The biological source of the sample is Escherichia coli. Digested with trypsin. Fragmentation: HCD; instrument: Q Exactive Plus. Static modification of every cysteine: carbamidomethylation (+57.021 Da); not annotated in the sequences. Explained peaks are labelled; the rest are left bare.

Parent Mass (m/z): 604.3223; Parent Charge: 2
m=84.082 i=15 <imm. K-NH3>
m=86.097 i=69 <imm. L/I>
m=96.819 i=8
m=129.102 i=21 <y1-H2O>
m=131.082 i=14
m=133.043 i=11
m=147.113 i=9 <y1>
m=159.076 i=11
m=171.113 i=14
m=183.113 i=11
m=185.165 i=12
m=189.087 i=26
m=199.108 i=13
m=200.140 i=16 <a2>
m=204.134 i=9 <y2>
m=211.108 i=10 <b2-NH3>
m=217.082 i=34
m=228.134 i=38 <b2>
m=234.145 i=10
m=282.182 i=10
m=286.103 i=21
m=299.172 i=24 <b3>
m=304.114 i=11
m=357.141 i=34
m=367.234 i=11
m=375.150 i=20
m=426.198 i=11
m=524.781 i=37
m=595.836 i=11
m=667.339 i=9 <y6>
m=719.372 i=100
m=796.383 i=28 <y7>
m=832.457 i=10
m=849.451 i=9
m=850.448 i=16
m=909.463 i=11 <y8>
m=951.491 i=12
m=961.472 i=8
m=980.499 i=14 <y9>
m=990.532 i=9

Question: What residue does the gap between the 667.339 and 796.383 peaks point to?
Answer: They sit 129.044 apart, and that matches glutamate (E) (residue mass 129.043).

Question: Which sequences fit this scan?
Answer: LNAIESNYVGK (99%)
Probably mixed in: SESAIPAEQFK [z=2] - b2 at 217.082; b3 at 304.114; b4 at 375.150; y6 at 719.372; y7 at 832.457